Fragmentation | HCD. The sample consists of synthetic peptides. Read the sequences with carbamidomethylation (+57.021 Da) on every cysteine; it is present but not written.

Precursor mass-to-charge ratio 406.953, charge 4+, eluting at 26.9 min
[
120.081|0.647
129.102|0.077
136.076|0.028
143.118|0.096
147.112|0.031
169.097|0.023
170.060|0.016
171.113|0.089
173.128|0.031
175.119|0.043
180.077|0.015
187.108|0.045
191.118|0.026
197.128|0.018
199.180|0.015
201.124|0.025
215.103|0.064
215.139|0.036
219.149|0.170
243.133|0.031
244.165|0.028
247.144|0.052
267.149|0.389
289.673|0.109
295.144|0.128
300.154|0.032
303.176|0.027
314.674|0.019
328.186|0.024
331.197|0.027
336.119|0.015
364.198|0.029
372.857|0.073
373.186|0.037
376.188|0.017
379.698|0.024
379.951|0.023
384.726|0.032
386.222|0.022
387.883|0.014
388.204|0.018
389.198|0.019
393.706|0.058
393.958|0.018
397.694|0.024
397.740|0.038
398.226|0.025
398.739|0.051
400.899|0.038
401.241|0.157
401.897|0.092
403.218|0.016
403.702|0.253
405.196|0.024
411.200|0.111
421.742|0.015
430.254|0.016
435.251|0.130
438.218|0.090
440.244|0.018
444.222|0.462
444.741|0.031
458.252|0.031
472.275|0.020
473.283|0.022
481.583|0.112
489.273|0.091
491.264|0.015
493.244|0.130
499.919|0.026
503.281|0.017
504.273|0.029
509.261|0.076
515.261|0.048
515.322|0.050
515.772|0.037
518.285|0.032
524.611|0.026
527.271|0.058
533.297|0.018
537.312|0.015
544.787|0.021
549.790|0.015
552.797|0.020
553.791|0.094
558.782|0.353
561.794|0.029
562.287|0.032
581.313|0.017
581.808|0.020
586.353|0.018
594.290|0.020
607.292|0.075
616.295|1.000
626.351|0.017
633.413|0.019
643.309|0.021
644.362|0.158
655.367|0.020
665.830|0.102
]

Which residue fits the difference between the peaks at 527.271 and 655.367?
The gap comes to 128.096. The residue that fits is lysine (K), residue mass 128.095.

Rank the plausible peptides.
FFVDSCTLKSHQR
Match probability: 0.99

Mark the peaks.
imm. F 120.081 | y(1) 175.119 | internal VD-28 187.108 | internal TL-18 197.128 | internal VD 215.103 | internal TL 215.139 | internal FV-28 219.149 | internal FV 247.144 | a(2) 267.149 | b(2) 295.144 | y(2) 303.176 | y(5)^2 328.186 | y(9)^3 372.857 | y(6)^2 384.726 | y(10)^3 411.200 | y(7)^2 435.251 | y(11)^3 444.222 | y(12)^3 493.244 | y(4)-18 509.261 | y(8)^2 515.261 | y(4) 527.271 | y(9)^2 558.782 | y(10)-18^2 607.292 | y(10)^2 616.295 | y(5) 655.367 | y(11)^2 665.830

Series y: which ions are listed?
y1, y2, y4, y5, y6, y7, y8, y9, y10, y11 and y12.